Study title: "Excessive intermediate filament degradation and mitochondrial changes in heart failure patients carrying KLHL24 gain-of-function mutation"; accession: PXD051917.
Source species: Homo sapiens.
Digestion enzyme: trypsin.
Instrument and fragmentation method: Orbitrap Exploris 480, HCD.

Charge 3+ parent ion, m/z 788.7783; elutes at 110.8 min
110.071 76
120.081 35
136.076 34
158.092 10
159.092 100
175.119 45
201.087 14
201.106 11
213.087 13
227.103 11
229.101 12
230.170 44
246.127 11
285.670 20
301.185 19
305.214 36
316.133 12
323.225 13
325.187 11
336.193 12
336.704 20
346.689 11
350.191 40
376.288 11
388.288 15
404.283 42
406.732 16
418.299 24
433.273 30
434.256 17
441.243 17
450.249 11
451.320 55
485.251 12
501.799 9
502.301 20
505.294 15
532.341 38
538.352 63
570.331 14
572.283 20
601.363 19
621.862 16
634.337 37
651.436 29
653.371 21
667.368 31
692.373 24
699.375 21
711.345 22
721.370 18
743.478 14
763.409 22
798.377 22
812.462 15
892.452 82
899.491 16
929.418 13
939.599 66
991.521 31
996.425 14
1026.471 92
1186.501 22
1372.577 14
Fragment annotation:
| m/z | ion |
|---|---|
| 110.071 | imm. H |
| 158.092 | y1-NH3 |
| 175.119 | y1 |
| 285.670 | b2++ |
| 305.214 | intact tag |
| 325.187 | internal NLP |
| 350.191 | b3++ |
| 406.732 | b4++ |
| 433.273 | b1 |
| 441.243 | b5-H2O++ |
| 450.249 | b5++ |
| 570.331 | b2 |
| 699.375 | b3 |
| 743.478 | y6 |
| 812.462 | b4 |
| 899.491 | b5 |
| 939.599 | y8 |
Rank 1: (tmtpro)-QHELSPDSNLPVQLLTIR
Confidence in the match: probable
Mods: a TMTpro tag on the N-terminus
Formula: C98[13C]7H175N27[15N]2O32
Precursor error: -0.1 ppm
Species: Homo sapiens
Observed mass: 2363.313 Da